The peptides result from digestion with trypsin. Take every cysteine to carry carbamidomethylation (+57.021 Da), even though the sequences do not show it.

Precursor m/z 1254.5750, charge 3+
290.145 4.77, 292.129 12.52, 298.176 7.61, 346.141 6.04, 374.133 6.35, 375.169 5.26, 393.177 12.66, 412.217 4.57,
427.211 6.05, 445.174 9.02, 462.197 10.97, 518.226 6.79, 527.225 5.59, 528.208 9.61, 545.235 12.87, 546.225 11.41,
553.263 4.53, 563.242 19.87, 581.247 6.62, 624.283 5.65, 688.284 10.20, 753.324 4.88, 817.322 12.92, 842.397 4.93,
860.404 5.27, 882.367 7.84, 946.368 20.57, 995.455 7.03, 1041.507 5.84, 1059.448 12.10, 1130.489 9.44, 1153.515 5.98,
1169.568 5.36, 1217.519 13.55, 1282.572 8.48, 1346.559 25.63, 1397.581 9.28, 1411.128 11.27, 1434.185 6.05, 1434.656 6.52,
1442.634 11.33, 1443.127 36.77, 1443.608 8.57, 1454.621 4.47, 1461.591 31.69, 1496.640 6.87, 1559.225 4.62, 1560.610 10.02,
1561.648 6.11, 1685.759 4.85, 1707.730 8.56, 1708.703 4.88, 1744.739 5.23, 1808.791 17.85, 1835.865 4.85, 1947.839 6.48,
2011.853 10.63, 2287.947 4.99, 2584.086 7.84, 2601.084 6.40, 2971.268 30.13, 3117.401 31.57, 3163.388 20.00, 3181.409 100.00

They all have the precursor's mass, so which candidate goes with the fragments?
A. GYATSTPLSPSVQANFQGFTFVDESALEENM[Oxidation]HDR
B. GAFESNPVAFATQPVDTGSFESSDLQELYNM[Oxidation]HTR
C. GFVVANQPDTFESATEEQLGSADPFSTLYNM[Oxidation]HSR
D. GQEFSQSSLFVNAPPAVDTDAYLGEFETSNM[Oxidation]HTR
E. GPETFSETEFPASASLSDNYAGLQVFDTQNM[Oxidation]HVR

Choice A, GYATSTPLSPSVQANFQGFTFVDESALEENM[Oxidation]HDR.

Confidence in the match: very strong
Assigned peaks: {"290.145": "y2", "292.129": "b3", "298.176": "internal PLS", "375.169": "b4-H2O", "393.177": "b4", "412.217": "internal PSVQ", "427.211": "y3", "462.197": "b5-H2O", "553.263": "a6", "563.242": "b6-H2O", "581.247": "b6", "624.283": "y5-CH4SO", "688.284": "y5", "753.324": "y6-CH4SO", "817.322": "y6", "860.404": "b9-H2O", "882.367": "y7-CH4SO", "946.368": "y7", "995.455": "y8-CH4SO", "1059.448": "y8", "1130.489": "y9", "1153.515": "y10-CH4SO", "1217.519": "y10", "1346.559": "y11", "1397.581": "y12-CH4SO", "1442.634": "y25²⁺", "1443.127": "y25²⁺ isotope", "1461.591": "y12", "1707.730": "y14", "1808.791": "y15", "2287.947": "y19", "2584.086": "y22-NH3", "2601.084": "y22", "2971.268": "y26", "3163.388": "y28-H2O", "3181.409": "y28"}